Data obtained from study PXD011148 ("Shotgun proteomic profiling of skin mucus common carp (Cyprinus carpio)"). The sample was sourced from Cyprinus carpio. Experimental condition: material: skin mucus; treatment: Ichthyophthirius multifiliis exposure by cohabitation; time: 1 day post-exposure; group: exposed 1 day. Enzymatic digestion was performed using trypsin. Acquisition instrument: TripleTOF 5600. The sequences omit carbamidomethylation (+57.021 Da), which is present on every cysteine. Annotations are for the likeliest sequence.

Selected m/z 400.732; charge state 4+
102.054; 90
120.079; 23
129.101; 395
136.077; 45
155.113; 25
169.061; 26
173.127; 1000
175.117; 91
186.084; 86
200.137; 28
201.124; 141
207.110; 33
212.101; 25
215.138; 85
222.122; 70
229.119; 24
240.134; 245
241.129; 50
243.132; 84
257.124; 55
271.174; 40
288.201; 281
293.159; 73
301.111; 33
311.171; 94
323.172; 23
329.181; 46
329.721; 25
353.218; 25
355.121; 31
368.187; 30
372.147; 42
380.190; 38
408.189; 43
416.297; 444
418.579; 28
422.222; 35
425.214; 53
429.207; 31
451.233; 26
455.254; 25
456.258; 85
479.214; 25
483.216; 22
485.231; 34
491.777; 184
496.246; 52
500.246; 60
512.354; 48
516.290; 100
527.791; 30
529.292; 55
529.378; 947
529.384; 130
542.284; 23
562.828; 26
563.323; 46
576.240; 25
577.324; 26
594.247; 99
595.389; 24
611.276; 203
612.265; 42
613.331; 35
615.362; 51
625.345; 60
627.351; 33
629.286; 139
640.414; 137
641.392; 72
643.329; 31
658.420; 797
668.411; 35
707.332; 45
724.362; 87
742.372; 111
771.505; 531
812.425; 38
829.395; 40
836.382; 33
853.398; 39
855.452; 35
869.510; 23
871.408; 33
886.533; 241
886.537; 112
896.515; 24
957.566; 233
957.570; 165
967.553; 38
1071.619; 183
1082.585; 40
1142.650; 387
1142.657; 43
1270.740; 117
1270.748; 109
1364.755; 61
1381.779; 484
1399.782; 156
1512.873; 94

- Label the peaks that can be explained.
  175.117: y(1)
288.201: y(2)
416.297: y(3)
529.384: y(4)
658.420: y(5)
329.721: y(5)²⁺
771.505: y(6)
886.537: y(7)
957.570: y(8)
1071.619: y(9)
1142.650: y(10)
1270.748: y(11)
1399.782: y(12)
1512.873: y(13)
201.124: b(2)
529.292: b(5)
643.329: b(6)
829.395: b(8)
271.174: y(2)-NH3
200.137: y(3)-NH3²⁺
512.354: y(4)-NH3
640.414: y(5)-H2O
641.392: y(5)-NH3
869.510: y(7)-NH3
527.791: y(9)-NH3²⁺
562.828: y(10)-H2O²⁺
563.323: y(10)-NH3²⁺
1381.779: y(12)-H2O
173.127: a(2)
215.138: internal-LE-CO
229.119: internal-DL
243.132: internal-LE
257.124: internal-ANA
301.111: internal-NAD
311.171: internal-EKA-H2O
329.181: internal-EKA
372.147: internal-ANAD
102.054: imm(E)

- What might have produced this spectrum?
  SLEKANADLELKIR
Reliability: high
Competing matches: none close

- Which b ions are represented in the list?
  b2, b5, b6 and b8.

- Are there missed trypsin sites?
  2 missed: after K4 and K12.

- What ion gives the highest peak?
  That peak, m/z 173.127, is a(2): the first 2 residues (SL), charge 1+, minus CO.